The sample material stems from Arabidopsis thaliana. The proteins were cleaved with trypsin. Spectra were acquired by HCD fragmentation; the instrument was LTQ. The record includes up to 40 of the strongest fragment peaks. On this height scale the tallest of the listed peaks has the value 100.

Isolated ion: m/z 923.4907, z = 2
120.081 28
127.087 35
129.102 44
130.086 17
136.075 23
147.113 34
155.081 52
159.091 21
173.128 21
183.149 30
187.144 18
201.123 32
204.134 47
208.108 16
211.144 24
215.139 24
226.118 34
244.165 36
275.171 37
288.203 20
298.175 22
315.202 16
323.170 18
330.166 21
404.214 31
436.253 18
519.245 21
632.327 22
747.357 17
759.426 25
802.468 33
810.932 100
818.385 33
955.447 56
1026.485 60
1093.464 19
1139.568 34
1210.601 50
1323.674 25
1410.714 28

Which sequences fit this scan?
GPAPLSLALAHADIDEAGK
Estimated probability: 0.99

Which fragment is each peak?
a2	127.087
y1-H2O	129.102
y1-NH3	130.086
y1	147.113
b2	155.081
int. LS-CO	173.128
int. PL-CO	183.149
int. LS	201.123
y2	204.134
b3-H2O	208.108
int. PL	211.144
b3	226.118
y3	275.171
int. PLS	298.175
b4	323.170
y4	404.214
b5	436.253
y5	519.245
y6	632.327
y7	747.357
b9-H2O	802.468
y16 2+	810.932
y8	818.385
y9	955.447
y10	1026.485
y11	1139.568
y12	1210.601
y13	1323.674
y14	1410.714

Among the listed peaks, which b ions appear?
b2, b3, b4 and b5.

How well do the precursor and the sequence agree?
Calculated m/z 923.4889 implies an error of +2.0 ppm.